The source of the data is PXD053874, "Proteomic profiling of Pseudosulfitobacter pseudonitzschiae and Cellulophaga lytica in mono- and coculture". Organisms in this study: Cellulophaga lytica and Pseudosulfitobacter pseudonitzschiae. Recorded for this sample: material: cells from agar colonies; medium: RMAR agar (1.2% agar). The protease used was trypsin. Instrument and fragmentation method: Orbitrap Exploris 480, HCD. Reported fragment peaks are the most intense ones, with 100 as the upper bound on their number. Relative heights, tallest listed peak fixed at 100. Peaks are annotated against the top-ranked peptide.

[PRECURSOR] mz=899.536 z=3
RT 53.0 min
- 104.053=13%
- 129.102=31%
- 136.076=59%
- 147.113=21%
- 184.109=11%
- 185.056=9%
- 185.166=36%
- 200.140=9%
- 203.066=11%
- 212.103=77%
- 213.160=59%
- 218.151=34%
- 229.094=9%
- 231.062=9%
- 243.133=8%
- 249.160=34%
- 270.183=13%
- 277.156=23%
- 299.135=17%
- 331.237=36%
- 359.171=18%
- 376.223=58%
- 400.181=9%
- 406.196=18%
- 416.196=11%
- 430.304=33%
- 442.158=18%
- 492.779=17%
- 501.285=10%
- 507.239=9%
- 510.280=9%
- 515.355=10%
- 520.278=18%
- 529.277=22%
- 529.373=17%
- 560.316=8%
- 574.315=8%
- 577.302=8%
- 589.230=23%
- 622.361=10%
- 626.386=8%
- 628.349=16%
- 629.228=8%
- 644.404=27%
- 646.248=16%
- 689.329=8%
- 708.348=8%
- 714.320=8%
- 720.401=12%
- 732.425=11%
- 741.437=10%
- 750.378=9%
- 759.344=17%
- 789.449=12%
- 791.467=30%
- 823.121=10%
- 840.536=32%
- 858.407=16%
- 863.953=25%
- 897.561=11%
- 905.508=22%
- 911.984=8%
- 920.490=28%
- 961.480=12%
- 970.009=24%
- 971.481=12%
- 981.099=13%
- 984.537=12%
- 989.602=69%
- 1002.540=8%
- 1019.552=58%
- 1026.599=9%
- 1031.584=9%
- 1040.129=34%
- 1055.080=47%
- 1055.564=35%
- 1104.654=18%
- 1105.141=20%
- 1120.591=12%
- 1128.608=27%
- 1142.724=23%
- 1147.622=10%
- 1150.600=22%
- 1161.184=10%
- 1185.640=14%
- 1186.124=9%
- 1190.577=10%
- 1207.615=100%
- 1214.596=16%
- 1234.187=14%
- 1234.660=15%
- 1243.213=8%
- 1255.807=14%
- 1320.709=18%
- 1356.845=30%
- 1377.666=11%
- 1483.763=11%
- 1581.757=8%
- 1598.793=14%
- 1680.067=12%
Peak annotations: {"147.113": "y1", "218.151": "y2", "331.237": "y3", "515.355": "y5", "1142.724": "y11", "1255.807": "y12", "1356.845": "y13", "1680.067": "y16", "840.536": "y16++", "897.561": "y17++", "989.602": "y19++", "1040.129": "y20++", "1104.654": "y21++", "1161.184": "y22++", "213.160": "b2", "376.223": "b3", "129.102": "y1-H2O", "200.140": "y2-H2O", "981.099": "y19-NH3++", "185.166": "a2", "299.135": "internal PSN", "400.181": "internal TPSN", "406.196": "internal YIE", "622.361": "internal PSNPLL", "136.076": "imm Y"}
Interpretation: VIYIETPSNPLLTITDLKAVALLAK [99%]
Mods: none; Molecular formula: C126H214N28O36; Calculated monoisotopic mass: 2695.5776 Da; Protein: Cys/Met metabolism pyridoxal-phosphate-dependent protein (Celly_3145, F0RE07); Organism: Cellulophaga lytica; Order not fixed by the main ion series: V1-I2, P7-S8, P10-L12, T15-V20, A21-L22